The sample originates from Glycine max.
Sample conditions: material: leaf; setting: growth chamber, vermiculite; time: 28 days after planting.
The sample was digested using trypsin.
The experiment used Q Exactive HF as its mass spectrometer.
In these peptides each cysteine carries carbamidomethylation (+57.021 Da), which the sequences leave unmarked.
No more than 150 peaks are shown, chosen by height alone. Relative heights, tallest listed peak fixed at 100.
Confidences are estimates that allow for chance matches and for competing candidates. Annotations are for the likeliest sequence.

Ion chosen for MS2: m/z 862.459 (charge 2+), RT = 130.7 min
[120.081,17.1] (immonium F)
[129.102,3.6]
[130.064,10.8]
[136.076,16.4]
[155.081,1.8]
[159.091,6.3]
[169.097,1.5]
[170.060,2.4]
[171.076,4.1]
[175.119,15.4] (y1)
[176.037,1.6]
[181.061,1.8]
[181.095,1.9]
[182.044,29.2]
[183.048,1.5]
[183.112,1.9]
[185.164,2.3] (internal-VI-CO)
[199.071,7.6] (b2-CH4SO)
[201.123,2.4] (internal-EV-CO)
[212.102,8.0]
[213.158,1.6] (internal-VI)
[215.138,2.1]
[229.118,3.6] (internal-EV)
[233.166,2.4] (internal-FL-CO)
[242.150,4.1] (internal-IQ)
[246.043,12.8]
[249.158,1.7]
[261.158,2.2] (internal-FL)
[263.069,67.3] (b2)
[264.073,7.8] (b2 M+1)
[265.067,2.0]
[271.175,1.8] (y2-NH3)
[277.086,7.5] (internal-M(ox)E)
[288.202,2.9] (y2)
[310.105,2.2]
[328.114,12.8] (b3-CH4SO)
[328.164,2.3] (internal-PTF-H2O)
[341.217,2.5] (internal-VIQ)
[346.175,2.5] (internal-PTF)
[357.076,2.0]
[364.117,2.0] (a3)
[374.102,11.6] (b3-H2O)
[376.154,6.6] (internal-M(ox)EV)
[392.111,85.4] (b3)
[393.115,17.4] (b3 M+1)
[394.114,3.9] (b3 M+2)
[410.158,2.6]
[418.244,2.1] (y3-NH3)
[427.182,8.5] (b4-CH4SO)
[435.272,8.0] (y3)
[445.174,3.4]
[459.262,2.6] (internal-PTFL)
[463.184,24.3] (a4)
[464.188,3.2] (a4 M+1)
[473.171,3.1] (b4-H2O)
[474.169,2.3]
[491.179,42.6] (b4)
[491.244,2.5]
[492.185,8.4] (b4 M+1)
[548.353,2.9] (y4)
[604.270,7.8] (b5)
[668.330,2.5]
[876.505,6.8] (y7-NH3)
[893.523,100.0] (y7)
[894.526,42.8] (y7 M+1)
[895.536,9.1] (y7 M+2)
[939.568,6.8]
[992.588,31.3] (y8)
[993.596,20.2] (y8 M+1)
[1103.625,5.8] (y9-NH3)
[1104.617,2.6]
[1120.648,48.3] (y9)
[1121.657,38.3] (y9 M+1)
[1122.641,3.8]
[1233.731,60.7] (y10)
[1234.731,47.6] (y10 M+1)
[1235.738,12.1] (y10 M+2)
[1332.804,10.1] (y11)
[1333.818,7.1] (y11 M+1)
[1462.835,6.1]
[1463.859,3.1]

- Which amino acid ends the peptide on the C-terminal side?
  Residue: arginine (R).

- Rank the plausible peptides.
  DM(ox)EVIQVPTFLFIR [0.99]

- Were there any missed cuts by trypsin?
  None present.

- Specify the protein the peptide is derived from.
  Thioredoxin domain-containing protein (LOC100814030, A0A0R4J537), residues 249 to 262; number of other genes with the same peptide: 1.

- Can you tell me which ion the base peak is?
  At m/z 893.523 the ion is y7, which denotes the last 7 residues (PTFLFIR), charge 1+.